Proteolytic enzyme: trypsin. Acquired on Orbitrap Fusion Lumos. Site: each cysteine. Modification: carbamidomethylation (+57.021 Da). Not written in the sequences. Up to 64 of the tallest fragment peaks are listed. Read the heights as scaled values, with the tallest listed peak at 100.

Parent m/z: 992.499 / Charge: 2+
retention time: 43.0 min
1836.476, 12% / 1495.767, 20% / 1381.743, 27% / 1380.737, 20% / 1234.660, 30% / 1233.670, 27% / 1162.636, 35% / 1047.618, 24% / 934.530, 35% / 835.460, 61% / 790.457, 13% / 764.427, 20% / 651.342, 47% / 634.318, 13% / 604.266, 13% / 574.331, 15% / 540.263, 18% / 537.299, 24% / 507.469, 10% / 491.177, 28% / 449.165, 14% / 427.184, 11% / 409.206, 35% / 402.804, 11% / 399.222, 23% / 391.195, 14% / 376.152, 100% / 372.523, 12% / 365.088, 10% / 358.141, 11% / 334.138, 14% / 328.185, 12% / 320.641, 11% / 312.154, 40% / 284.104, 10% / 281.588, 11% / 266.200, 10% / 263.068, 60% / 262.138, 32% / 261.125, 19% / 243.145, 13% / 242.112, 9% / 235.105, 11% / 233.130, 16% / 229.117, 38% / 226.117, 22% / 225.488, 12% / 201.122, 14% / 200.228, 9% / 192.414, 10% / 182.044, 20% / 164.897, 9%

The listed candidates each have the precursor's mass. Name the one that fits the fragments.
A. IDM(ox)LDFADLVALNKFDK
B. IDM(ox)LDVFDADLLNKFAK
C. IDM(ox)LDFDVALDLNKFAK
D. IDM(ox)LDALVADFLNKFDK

Which one? A, IDM(ox)LDFADLVALNKFDK.

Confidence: 0.99
Assignments:
m/z 201.122: a2
m/z 229.117: b2
m/z 233.130: M(ox)L-CO internal
m/z 243.145: NK internal
m/z 261.125: M(ox)L internal
m/z 262.138: y2
m/z 263.068: DM(ox) internal
m/z 312.154: b3-CH4SO
m/z 328.185: DLV internal
m/z 334.138: DFA internal
m/z 358.141: b3-H2O
m/z 376.152: b3
m/z 391.195: y3-H2O
m/z 399.222: ADLV internal
m/z 409.206: y3
m/z 449.165: DFAD internal
m/z 491.177: DM(ox)LD internal
m/z 537.299: y4
m/z 540.263: b5-CH4SO
m/z 604.266: b5
m/z 634.318: y5-NH3
m/z 651.342: y5
m/z 764.427: y6
m/z 835.460: y7
m/z 934.530: y8
m/z 1047.618: y9
m/z 1162.636: y10
m/z 1233.670: y11
m/z 1380.737: y12
m/z 1381.743: y12 13C
m/z 1495.767: y13